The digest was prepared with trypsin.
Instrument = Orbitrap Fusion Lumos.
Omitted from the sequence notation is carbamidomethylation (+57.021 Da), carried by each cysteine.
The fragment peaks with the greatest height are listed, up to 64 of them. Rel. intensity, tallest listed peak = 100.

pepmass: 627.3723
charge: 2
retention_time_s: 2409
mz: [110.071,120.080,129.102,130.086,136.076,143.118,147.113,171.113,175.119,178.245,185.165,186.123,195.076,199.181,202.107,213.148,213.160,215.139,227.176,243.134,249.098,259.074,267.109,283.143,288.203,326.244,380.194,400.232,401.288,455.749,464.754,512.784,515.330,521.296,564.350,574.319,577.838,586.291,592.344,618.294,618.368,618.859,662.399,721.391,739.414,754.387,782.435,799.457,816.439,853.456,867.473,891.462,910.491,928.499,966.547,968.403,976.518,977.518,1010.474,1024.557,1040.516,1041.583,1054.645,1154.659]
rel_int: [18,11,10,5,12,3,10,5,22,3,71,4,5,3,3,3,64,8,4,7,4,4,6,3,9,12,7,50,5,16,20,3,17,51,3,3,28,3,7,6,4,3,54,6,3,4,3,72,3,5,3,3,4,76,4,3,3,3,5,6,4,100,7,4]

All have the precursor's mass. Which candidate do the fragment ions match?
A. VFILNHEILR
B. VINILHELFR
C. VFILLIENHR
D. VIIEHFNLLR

D
How many b and y ions match? 7 for A, 6 for B, 3 for C and 19 for D.

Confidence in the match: 0.99
Fragment ions: immonium H (110.071); immonium F (120.080); y1 (175.119); a2 (185.165); internal II-CO (199.181); b2 (213.160); internal IE-CO (215.139); internal II (227.176); internal IE (243.134); internal EH-H2O (249.098); internal EH (267.109); y2 (288.203); b3 (326.244); internal IEH (380.194); y6^2 (400.232); y3 (401.288); y7-H2O^2 (455.749); y7^2 (464.754); y8-NH3^2 (512.784); y4 (515.330); y8^2 (521.296); a5 (564.350); y9^2 (577.838); b5 (592.344); precursor-H2O^2 (618.368); precursor-NH3^2 (618.859); y5 (662.399); b6 (739.414); y6-NH3 (782.435); y6 (799.457); b7 (853.456); y7-H2O (910.491); y7 (928.499); b8 (966.547); y8-NH3 (1024.557); y8 (1041.583); y9 (1154.659)